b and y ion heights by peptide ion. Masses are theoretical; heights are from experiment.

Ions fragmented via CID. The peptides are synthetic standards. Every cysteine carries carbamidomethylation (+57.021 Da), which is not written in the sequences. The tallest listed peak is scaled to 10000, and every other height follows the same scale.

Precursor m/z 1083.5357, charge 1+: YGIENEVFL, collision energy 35
334.176 | 100 b3
463.219 | 900 b4
577.262 | 900 b5
621.324 | 200 y5
706.304 | 2200 b6
750.367 | 200 y6
805.373 | 10000 b7
863.451 | 200 y7
952.441 | 8901 b8

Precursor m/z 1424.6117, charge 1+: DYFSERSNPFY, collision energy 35
783.378 | 1000 y6
798.342 | 400 b6
885.374 | 200 b7
912.421 | 200 y7
999.453 | 900 y8
1146.521 | 800 y9
1243.538 | 400 b10
1309.585 | 10000 y10

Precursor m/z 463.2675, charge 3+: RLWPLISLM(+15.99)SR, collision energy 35
175.119 | 200 y1
205.097 | 100 y3++
228.640 | 100 b3++
261.639 | 400 y4++
262.151 | 1300 y2
270.192 | 200 b2
277.166 | 3999 b4++
305.155 | 3601 y5++
333.708 | 3401 b5++
361.697 | 4600 y6++
390.250 | 8501 b6++
409.186 | 3401 y3
418.239 | 200 y7++
433.766 | 3000 b7++
456.272 | 1300 b3
490.308 | 800 b8++
522.270 | 2100 y4
553.325 | 200 b4
559.805 | 200 y9++
563.826 | 1899 b9++
607.342 | 400 b10++
609.302 | 10000 y5
666.409 | 7500 b5
722.387 | 3501 y6
779.493 | 2000 b6
835.471 | 100 y7
866.525 | 200 b7